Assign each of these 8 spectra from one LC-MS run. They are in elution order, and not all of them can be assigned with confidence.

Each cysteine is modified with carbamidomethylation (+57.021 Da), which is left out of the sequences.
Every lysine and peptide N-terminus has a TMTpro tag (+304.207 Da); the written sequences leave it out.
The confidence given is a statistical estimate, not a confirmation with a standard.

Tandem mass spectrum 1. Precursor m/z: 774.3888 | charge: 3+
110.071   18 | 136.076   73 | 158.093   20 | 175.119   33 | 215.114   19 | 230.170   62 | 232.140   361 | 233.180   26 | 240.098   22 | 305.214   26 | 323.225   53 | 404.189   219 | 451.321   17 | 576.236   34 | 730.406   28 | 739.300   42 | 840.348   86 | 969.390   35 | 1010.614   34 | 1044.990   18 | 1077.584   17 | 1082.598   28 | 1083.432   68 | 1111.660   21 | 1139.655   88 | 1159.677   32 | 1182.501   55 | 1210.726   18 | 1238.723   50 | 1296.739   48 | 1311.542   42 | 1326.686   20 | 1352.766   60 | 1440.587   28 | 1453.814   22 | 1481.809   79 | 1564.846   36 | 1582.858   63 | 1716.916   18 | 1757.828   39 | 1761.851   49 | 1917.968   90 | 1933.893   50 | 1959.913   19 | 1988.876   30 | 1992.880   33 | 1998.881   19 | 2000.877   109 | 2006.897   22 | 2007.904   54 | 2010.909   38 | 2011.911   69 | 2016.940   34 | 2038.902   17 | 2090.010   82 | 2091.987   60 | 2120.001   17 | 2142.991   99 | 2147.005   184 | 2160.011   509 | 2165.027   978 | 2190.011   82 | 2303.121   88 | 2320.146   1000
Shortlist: {"GSKEEVNETYGDGDGR": 0.99}
Calculated monoisotopic mass: 2320.1428 Da | Bond coverage: 12 of 15 | Peptide ends: one end was not made by the enzyme | Order not shown by the fragments: S2-K3, G11-D12, G13-D14
Assigned peaks:
- imm. Y, 136.076
- y1-NH3, 158.093
- y1, 175.119
- y2-NH3, 215.114
- y2, 232.140
- intact tag, 305.214
- y4, 404.189
- y6, 576.236
- y7, 739.300
- y8, 840.348
- y9, 969.390
- b4, 1010.614
- y10, 1083.432
- a5, 1111.660
- b5, 1139.655
- y11, 1182.501
- a6, 1210.726
- b6, 1238.723
- y12, 1311.542
- b7, 1352.766
- y13, 1440.587
- a8, 1453.814
- b8, 1481.809
- b9-H2O, 1564.846
- b9, 1582.858
- b12, 1917.968
- y15, 1959.913
- b14, 2090.010

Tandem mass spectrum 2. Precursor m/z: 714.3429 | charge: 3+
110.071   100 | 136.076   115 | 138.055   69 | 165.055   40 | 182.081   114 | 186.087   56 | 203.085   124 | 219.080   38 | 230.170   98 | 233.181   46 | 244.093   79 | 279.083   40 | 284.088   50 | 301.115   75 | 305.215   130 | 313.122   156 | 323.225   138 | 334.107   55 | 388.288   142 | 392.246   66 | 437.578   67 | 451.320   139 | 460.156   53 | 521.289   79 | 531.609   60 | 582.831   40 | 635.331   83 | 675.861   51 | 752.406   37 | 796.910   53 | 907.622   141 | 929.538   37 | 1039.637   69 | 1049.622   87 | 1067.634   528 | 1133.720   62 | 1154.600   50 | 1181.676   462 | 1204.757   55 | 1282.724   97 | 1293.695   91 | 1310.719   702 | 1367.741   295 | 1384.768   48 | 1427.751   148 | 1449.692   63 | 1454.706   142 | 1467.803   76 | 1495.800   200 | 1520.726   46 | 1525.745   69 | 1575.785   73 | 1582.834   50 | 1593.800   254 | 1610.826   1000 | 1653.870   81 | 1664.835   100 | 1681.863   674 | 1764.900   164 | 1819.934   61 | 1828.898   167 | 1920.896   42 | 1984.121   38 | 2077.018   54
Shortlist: {"SENKNEGQDAM[Oxidation]MY": 0.98}
Calculated monoisotopic mass: 2140.0062 Da | Bond coverage: 12 of 12 | Peptide ends: one end was not made by the enzyme | Order not shown by the fragments: none
Assigned peaks:
- imm. Y, 136.076
- y1, 182.081
- int GQ, 186.087
- int AM[Oxidation], 219.080
- int EN, 244.093
- int M[Oxidation]M, 279.083
- int NEG, 301.115
- intact tag, 305.215
- y2, 313.122
- int DAM[Oxidation], 334.107
- b1, 392.246
- y3, 460.156
- b2, 521.289
- b5-NH3^2, 582.831
- b3, 635.331
- b7-NH3^2, 675.861
- b9-H2O^2, 796.910
- a4, 1039.637
- b4-H2O, 1049.622
- b4, 1067.634
- b5, 1181.676
- a6, 1282.724
- b6-NH3, 1293.695
- b6, 1310.719
- b7, 1367.741
- a8, 1467.803
- b8, 1495.800
- a9, 1582.834
- b9-NH3, 1593.800
- b9, 1610.826
- a10, 1653.870
- b10-NH3, 1664.835
- b10, 1681.863
- b11-CH4SO, 1764.900
- b11, 1828.898

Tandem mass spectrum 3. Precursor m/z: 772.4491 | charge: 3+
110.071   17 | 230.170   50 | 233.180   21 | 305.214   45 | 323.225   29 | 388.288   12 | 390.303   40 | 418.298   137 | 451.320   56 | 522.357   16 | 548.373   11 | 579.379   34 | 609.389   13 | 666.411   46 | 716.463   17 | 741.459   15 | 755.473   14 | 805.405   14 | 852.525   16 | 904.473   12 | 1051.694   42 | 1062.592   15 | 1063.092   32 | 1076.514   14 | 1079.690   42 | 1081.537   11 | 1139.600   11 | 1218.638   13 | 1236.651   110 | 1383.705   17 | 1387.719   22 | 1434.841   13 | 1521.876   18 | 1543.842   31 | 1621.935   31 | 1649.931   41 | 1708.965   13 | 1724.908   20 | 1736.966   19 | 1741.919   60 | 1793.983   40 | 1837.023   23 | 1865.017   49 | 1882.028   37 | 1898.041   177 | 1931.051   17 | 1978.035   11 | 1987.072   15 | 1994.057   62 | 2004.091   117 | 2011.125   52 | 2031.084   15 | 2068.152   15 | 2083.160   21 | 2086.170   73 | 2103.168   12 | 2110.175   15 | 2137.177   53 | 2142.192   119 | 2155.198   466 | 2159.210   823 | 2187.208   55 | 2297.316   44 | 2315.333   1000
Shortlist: {"LPSR[Methyl]PPLPGSGGSQSGAK": 0.85}
Calculated monoisotopic mass: 2314.3254 Da | Bond coverage: 10 of 17 | Order not shown by the fragments: P2-R4, P5-L7, G9-G12
Assigned peaks:
- intact tag, 305.214
- a1, 390.303
- b1, 418.298
- y1, 451.320
- y2, 522.357
- y3, 579.379
- y4, 666.411
- b4-NH3, 755.473
- b5-NH3, 852.525
- a7, 1051.694
- b7, 1079.690
- y10, 1139.600
- y11-H2O, 1218.638
- y11, 1236.651
- b12, 1434.841
- b13, 1521.876
- y14, 1543.842
- a14, 1621.935
- b14, 1649.931
- a15, 1708.965
- b15, 1736.966
- b16, 1793.983
- a17, 1837.023
- b17, 1865.017
- y17, 1898.041
- precursor, 2315.333

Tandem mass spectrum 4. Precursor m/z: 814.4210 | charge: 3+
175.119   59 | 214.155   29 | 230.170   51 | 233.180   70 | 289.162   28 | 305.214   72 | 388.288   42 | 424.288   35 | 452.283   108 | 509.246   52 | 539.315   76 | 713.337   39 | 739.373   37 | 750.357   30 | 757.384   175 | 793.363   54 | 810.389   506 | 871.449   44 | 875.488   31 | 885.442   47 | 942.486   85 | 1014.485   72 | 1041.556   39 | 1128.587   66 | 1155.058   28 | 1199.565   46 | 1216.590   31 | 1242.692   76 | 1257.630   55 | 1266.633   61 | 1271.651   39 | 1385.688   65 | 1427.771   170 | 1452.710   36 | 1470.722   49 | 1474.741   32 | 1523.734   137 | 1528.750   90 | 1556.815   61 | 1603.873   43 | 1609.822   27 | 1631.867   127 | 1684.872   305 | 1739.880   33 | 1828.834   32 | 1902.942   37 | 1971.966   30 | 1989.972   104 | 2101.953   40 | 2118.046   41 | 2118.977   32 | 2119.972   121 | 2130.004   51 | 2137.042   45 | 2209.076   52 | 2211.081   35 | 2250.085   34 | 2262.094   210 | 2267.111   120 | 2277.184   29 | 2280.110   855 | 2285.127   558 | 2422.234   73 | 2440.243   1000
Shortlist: {"FSW[Dioxidation]GAEGQKPGFGYGGR": 0.90}
Calculated monoisotopic mass: 2440.2421 Da | Bond coverage: 11 of 16 | Order not shown by the fragments: G4-A5, G7-Q8, G11-F12, G13-Y14
Assigned peaks:
- y1, 175.119
- y3, 289.162
- intact tag, 305.214
- a1, 424.288
- b1, 452.283
- y5, 509.246
- b2, 539.315
- y7, 713.337
- b3-H2O, 739.373
- b3, 757.384
- y8-NH3, 793.363
- y8, 810.389
- b5, 885.442
- b6, 1014.485
- b8, 1199.565
- y9, 1242.692
- y11, 1427.771
- y12, 1556.815
- a9, 1603.873
- b9, 1631.867
- y14, 1684.872
- y15, 1902.942
- y16-H2O, 1971.966
- y16, 1989.972

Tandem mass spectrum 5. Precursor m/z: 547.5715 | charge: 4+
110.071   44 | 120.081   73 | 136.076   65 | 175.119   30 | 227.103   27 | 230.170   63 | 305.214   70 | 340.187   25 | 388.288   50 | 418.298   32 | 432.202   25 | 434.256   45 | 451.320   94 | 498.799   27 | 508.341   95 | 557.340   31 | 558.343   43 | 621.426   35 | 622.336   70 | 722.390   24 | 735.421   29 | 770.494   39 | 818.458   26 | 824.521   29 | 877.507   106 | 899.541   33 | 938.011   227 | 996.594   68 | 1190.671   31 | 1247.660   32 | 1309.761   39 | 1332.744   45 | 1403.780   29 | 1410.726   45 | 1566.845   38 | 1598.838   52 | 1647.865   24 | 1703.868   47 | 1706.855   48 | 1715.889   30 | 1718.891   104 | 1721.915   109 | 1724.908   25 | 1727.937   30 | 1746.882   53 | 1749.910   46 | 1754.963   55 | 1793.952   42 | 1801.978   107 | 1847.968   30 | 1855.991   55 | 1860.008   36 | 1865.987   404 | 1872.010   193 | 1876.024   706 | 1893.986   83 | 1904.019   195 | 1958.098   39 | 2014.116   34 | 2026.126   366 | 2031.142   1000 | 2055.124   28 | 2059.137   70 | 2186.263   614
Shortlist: {"MKEIAEAYLGK + a sodium ion in place of a proton (+21.982 Da) (site open)": 0.40}
Assigned peaks:
- imm. Y, 136.076
- intact tag, 305.214
- y1, 451.320
- y2, 508.341
- y3, 621.426
- y8, 1190.671
- b6, 1332.744
- b7, 1403.780
- b8, 1566.845

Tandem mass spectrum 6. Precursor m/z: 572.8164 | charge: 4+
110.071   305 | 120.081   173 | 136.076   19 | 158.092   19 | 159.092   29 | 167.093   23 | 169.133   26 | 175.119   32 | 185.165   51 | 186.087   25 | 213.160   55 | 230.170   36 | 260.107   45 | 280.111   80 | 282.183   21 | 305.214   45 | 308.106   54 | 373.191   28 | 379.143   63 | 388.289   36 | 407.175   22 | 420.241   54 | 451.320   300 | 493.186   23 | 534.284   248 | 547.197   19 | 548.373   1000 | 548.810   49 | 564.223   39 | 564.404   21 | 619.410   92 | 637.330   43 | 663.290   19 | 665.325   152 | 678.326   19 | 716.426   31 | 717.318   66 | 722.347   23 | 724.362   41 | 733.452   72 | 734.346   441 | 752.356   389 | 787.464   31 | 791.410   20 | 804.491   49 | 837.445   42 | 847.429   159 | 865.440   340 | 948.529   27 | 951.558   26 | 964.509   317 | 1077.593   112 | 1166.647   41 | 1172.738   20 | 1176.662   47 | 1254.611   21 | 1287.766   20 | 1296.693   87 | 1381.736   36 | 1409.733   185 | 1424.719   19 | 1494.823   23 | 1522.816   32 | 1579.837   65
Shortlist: {"DNMSIVLVCFANAPK selected as M+1": 0.99}
Calculated monoisotopic mass: 2286.2361 Da | Bond coverage: 14 of 14 | Order not shown by the fragments: none
Assigned peaks:
- imm. F, 120.081
- int AN-CO, 158.092
- int IV-CO, 185.165
- int AN, 186.087
- int IV, 213.160
- int VC, 260.107
- int CF-CO, 280.111
- intact tag, 305.214
- int CF, 308.106
- int LVC, 373.191
- int CFA, 379.143
- int VCF, 407.175
- b1, 420.241
- y1, 451.320
- int CFAN, 493.186
- b2, 534.284
- y2, 548.373
- y3, 619.410
- a3, 637.330
- b3, 665.325
- y4-NH3, 716.426
- a4, 724.362
- y4, 733.452
- b4-H2O, 734.346
- b4, 752.356
- y5-NH3, 787.464
- y5, 804.491
- a5, 837.445
- b5-H2O, 847.429
- b5, 865.440
- y6, 951.558
- b6, 964.509
- b7, 1077.593
- b8, 1176.662

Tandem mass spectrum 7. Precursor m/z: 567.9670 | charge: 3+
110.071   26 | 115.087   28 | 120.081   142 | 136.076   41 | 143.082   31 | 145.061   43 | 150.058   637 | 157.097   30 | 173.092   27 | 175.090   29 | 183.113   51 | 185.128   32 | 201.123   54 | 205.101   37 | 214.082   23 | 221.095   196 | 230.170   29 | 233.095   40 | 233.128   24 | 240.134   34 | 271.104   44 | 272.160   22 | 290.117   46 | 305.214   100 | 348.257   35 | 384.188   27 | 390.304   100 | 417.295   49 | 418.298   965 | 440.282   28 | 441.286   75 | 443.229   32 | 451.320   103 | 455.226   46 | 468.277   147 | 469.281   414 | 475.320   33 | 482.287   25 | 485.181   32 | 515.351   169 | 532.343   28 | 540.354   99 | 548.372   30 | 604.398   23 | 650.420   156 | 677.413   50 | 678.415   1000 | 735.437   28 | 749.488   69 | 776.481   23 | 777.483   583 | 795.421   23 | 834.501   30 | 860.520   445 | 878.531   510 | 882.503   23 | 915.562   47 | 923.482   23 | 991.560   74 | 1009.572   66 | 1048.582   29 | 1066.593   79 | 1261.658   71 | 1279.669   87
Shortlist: {"LPYVTMGSGSLAAM": 0.99}
Calculated monoisotopic mass: 1700.8802 Da | Bond coverage: 9 of 13 | Peptide ends: one end was not made by the enzyme | Order not shown by the fragments: S8-A12
Assigned peaks:
- int AA-CO, 115.087
- imm. Y, 136.076
- int AA, 143.082
- int GS, 145.061
- y1, 150.058
- int VT-H2O, 183.113
- int LA, 185.128
- int VT, 201.123
- int TM-CO, 205.101
- y2, 221.095
- int TM, 233.095
- int SLA, 272.160
- int TMG, 290.117
- intact tag, 305.214
- a1, 390.304
- b1, 418.298
- b2, 515.351
- a3, 650.420
- b3, 678.415
- a4, 749.488
- b4, 777.483
- b5-H2O, 860.520
- b5, 878.531
- b6-H2O, 991.560
- b6, 1009.572
- b7-H2O, 1048.582
- b7, 1066.593
- b10-H2O, 1279.669

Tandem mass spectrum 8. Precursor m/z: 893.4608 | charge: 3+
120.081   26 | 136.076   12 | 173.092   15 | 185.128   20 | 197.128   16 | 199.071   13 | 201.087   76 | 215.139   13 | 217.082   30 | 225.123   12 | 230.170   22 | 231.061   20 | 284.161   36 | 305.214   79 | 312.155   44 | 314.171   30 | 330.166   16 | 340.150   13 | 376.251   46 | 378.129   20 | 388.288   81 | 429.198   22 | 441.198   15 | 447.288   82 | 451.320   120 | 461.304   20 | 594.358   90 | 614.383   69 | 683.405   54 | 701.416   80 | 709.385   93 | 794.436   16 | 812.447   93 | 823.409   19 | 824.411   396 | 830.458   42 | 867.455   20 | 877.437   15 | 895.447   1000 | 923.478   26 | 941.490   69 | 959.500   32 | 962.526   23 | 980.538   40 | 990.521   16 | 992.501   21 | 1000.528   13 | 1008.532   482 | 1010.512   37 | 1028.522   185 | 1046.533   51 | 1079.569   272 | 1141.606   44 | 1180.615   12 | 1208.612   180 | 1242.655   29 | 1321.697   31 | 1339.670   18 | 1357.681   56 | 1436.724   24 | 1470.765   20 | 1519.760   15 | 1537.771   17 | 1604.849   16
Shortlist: unidentified

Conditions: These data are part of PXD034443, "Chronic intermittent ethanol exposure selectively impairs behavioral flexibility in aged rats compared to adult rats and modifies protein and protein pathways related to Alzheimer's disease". The sample originates from Rattus norvegicus. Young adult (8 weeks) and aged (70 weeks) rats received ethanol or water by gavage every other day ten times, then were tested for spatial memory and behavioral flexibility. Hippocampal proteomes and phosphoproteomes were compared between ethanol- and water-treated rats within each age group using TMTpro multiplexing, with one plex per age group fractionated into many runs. Conditions of this sample: material: hippocampus; time: young adult (8 weeks old at start); tmt mix: ethanol gavage and water gavage rats; fraction: 15. Enzyme used for proteolysis: trypsin. The instrument used was Q Exactive HF.